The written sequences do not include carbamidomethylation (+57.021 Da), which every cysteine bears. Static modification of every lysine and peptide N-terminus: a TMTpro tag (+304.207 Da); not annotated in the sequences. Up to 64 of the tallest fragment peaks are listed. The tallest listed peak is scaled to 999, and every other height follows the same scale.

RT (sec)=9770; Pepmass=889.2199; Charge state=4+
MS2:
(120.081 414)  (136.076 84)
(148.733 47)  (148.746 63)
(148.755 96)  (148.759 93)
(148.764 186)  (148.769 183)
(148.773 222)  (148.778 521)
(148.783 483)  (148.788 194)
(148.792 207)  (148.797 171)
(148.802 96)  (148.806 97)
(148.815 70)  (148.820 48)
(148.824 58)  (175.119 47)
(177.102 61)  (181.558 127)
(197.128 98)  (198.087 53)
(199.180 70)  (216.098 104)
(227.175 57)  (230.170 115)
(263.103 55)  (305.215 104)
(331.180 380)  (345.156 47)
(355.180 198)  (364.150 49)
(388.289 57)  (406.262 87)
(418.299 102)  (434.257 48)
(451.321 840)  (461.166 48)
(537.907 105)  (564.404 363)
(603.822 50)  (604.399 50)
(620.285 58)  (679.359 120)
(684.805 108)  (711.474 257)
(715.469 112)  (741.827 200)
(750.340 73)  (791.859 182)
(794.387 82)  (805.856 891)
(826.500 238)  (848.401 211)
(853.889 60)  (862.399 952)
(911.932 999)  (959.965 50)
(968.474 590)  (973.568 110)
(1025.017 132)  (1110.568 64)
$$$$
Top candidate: TASDDRECENQLVLLLGFNTFDFIK, secure
Formula: C146[13C]14H251N35[15N]4O49S | Mass error: +2.4 ppm | Bonds covered: 16 of 24 | Protein match: U5 small nuclear ribonucleoprotein 200 kDa helicase (SNRNP200, O75643) | Measured neutral mass: 3552.850 Da | Order taken from the database: A2-D4, R6-C8, L16-T20
Identified fragments: 451.32 [y1]; 564.40 [y2]; 711.47 [y3]; 826.50 [y4]; 973.57 [y5]; 406.26 [b1]; 679.36 [b4]; 794.39 [b5]; 620.29 [b8^2]; 684.81 [b9^2]; 741.83 [b10^2]; 805.86 [b11^2]; 862.40 [b12^2]; 911.93 [b13^2]; 968.47 [b14^2]; 1025.02 [b15^2]; 853.89 [b12-NH3^2]; 959.97 [b14-NH3^2]; 198.09 [internal NT-H2O]; 199.18 [internal LL-CO]; 216.10 [internal NT]; 227.18 [internal LL]; 263.10 [internal FD]; 364.15 [internal TFD]; 120.08 [F immonium]; 305.22 [tag ion]

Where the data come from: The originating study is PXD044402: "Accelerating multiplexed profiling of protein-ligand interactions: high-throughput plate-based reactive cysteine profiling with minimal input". The sample was obtained from Homo sapiens. Experimental condition: strain: HEK293T; material: cell lysate; extract: DBIA-labelled cysteine peptides, streptavidin enrichment. The enzyme used for digestion was trypsin. Fragmentation was carried out by HCD, with Orbitrap Eclipse as the instrument.